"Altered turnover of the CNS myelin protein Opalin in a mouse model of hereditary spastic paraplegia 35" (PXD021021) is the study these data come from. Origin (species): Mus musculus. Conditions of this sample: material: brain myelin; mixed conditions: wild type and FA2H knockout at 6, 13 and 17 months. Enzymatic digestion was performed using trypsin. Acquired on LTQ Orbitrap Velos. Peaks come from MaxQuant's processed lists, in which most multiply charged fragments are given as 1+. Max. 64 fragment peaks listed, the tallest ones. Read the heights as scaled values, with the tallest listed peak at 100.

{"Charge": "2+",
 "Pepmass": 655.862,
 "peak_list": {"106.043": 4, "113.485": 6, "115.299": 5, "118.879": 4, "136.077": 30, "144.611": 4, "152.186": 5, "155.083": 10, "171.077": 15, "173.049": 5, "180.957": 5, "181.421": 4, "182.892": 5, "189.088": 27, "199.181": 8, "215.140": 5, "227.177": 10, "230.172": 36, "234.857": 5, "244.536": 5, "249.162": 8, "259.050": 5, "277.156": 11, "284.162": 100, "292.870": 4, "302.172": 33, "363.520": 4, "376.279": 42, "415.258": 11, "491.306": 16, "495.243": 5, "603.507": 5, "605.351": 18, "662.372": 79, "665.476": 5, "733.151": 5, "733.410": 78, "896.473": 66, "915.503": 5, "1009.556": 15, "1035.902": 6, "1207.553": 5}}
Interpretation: STILYAGNDK[TMT6plex]
Est. probability: 99%
Modifications: a TMT 6/10/11-plex tag on K10
Chemical formula: C55[13C]4H96N13[15N]O19
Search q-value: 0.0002
Annotated peaks: y1 = 376.279; y2 = 491.306; y3 = 605.351; y4 = 662.372; y5 = 733.410; y6 = 896.473; y7 = 1009.556; b2 = 189.088; b3 = 302.172; b4 = 415.258; b2-H2O = 171.077; b3-H2O = 284.162; internal-IL-CO = 199.181; internal-TI = 215.140; internal-IL = 227.177; internal-LY-CO = 249.162; internal-LY = 277.156; immonium Y = 136.077; cleaved tag = 230.172